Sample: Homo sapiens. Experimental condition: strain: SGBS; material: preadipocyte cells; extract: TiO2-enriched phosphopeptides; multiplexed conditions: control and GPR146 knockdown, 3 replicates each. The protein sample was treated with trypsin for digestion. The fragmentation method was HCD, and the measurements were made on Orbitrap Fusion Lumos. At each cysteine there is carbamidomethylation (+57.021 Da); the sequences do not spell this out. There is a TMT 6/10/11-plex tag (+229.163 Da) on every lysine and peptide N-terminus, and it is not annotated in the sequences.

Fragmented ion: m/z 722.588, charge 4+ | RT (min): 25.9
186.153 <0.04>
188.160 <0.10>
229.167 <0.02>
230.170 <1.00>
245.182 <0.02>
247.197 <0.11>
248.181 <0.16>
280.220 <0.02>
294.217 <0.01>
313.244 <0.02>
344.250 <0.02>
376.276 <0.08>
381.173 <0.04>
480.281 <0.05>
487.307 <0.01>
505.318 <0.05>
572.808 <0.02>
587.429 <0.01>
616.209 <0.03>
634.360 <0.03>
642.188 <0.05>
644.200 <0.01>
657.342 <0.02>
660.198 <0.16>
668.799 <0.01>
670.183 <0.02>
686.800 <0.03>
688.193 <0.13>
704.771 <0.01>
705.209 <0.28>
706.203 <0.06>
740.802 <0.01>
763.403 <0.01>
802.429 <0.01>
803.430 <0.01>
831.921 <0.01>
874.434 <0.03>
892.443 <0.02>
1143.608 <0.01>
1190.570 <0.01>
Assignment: KQEDS[Phospho]DKDS[Phospho]DEEEEK
Posterior probability: 90%
PTMs: phosphorylation on S5 and phosphorylation on S9 | Formula: C102[13C]16H193N23[15N]4O51P2 | Intensity explained: 48% | Cleavages seen: 7 of 14 | Source protein: AT-rich interactive domain-containing protein 4A (ARID4A, P29374) | Species: Homo sapiens | Observed mass: 2886.323 Da
Fragment matches:
186.153 <0.04> (?)
188.160 <0.10> (?)
229.167 <0.02> (?)
230.170 <1.00> (whole tag)
245.182 <0.02> (?)
247.197 <0.11> (?)
248.181 <0.16> (?)
280.220 <0.02> (?)
294.217 <0.01> (b1++)
313.244 <0.02> (?)
344.250 <0.02> (?)
376.276 <0.08> (y1)
381.173 <0.04> (?)
480.281 <0.05> (b4++)
487.307 <0.01> (y2-H2O)
505.318 <0.05> (y2)
572.808 <0.02> (?)
587.429 <0.01> (b1)
616.209 <0.03> (?)
634.360 <0.03> (y3)
642.188 <0.05> (?)
644.200 <0.01> (?)
657.342 <0.02> (?)
660.198 <0.16> (?)
668.799 <0.01> (?)
670.183 <0.02> (?)
686.800 <0.03> (?)
688.193 <0.13> (?)
704.771 <0.01> (?)
705.209 <0.28> (?)
706.203 <0.06> (?)
740.802 <0.01> (?)
763.403 <0.01> (y4)
802.429 <0.01> (?)
803.430 <0.01> (?)
831.921 <0.01> (?)
874.434 <0.03> (y5-H2O)
892.443 <0.02> (y5)
1143.608 <0.01> (b6-H3PO4)
1190.570 <0.01> (?)